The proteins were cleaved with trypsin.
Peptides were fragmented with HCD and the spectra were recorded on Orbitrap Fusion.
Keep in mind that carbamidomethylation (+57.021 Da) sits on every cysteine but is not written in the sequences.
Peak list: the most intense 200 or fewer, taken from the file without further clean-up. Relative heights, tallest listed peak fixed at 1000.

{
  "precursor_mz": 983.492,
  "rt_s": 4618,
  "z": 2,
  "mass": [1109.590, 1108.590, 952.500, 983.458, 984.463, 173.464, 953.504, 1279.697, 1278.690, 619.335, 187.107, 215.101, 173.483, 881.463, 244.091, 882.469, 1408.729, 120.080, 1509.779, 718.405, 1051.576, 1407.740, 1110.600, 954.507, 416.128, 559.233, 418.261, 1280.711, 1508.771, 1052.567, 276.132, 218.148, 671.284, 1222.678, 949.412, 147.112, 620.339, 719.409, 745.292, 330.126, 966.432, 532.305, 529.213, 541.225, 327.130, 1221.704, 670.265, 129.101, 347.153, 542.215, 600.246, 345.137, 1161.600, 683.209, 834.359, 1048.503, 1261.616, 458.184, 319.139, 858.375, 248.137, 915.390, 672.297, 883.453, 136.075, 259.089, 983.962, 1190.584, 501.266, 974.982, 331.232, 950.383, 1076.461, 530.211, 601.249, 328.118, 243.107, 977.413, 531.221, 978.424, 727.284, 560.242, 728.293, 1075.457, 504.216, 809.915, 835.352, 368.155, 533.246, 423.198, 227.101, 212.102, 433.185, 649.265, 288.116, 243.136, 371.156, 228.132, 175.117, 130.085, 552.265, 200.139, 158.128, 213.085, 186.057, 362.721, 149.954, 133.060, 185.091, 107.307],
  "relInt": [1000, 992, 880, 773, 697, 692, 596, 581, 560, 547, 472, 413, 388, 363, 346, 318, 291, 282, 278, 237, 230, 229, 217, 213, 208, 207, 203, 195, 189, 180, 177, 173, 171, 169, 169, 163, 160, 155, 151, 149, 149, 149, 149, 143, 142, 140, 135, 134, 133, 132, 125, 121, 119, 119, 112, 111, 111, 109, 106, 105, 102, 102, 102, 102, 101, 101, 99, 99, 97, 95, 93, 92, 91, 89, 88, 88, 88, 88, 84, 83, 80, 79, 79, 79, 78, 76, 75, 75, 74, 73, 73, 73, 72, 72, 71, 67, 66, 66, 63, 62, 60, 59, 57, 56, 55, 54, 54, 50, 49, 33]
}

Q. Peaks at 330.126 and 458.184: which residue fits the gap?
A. The step is 128.058; glutamine (Q) has residue mass 128.059 and matches it.

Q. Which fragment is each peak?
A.
y1 147.112
y2 218.148
y3 331.232
y4 418.261
y5 532.305
y6 619.335
y7 718.405
y8 881.463
y9 952.500
y10 1051.576
y11 1108.590
y13 1278.690
y14 1407.740
y15 1508.771
b2 215.101
b3 330.126
b4 458.184
b5 559.233
b7 745.292
b8 858.375
b9 915.390
y1-H2O 129.101
y1-NH3 130.085
y2-H2O 200.139
y16-H2O^2 809.915
b5-H2O 541.225
b6-H2O 670.265
b7-H2O 727.284
a2 187.107
precursor-NH3^2 974.982
internal GLG 228.132
internal DQ 244.091
internal TEG 288.116
internal DQT-H2O 327.130
internal DQT 345.137
immonium Y 136.075
y6+i 620.339
y7+i 719.409
y8+i 882.469
y9+i 953.504
y9+2i 954.507
y11+i 1109.590
y11+2i 1110.600
y13+i 1279.697
y15+i 1509.779

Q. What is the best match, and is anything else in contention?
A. {"DVDQTEGLGVAYVSNSIAK": 0.99}

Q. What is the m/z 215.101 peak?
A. The peak at m/z 215.101 comes from b2, that is, the first 2 residues (DV), charge 1+.

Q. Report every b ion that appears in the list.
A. b2, b3, b4, b5, b7, b8 and b9.